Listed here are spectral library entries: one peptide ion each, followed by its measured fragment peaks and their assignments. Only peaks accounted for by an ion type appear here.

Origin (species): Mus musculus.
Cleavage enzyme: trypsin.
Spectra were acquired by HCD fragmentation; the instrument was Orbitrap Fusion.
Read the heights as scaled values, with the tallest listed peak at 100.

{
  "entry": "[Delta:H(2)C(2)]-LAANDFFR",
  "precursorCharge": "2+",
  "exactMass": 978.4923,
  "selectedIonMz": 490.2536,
  "mass": [112.112,120.081,140.107,158.092,175.119,183.149,186.088,211.144,230.078,235.108,263.103,267.150,282.182,295.144,301.115,305.162,322.188,377.147,448.185,452.230,469.257,511.252,567.259,584.284,681.298,698.326,752.337,769.363,823.376,840.398],
  "intensity": [41,15,1,7,31,100,3,44,5,2,2,5,4,3,17,15,9,6,4,6,48,2,4,14,9,33,8,69,1,9],
  "ann": ["a1+","F immonium","b1+","y1-NH3+","y1+","a2+","internal-AN","b2+","internal-ND","internal-DF-CO","internal-DF","internal-FF-CO","b3+","internal-FF","internal-AND","y2-NH3+","y2+","internal-NDF","internal-ANDF","y3-NH3+","y3+","b5+","y4-NH3+","y4+","y5-NH3+","y5+","y6-NH3+","y6+","y7-NH3+","y7+"]
}
Confidence in the match: 90%